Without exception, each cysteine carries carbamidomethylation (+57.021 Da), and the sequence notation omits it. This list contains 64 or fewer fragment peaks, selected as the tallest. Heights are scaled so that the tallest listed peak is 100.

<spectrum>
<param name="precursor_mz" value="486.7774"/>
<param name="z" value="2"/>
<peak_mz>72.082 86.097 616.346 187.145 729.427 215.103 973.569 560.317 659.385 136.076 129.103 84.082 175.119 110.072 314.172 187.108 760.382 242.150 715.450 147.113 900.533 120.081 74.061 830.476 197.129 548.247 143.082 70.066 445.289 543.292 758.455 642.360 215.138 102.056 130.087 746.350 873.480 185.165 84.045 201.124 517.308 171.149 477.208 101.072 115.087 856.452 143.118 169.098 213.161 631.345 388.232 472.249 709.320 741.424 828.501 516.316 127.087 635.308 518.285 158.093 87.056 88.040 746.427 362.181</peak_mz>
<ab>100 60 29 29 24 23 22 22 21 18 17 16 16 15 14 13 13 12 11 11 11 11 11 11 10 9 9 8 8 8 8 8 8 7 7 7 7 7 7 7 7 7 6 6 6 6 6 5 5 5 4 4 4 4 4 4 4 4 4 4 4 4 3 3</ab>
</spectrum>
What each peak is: 175.12 = y1, 445.29 = y3, 560.32 = y4, 659.39 = y5, 758.46 = y6, 873.48 = y7, 215.10 = b2, 314.17 = b3, 158.09 = y1-NH3, 543.29 = y4-NH3, 642.36 = y5-NH3, 741.42 = y6-NH3, 856.45 = y7-NH3, 187.11 = a2, 72.08 = imm. V, 88.04 = imm. D
Suggested sequence: VDVVDVK[+43.0058]R
How sure: 90%
PTMs: carbamylation on K7
Elemental formula: C41H73N13O14
Calculated mass: 971.5400 Da
Error: +0.3 ppm
Matched intensity: 35%
Backbone bonds with an ion: 6 of 7
Order not fixed by the main ion series: V6-K7

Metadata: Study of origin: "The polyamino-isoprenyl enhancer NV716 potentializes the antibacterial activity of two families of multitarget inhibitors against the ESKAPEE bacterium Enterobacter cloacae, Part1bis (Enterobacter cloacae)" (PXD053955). Sample source (organism): Enterobacter cloacae. Proteolysis was carried out with trypsin. Instrument used: Q Exactive Plus. Peaks come from MaxQuant's processed lists, in which most multiply charged fragments are given as 1+.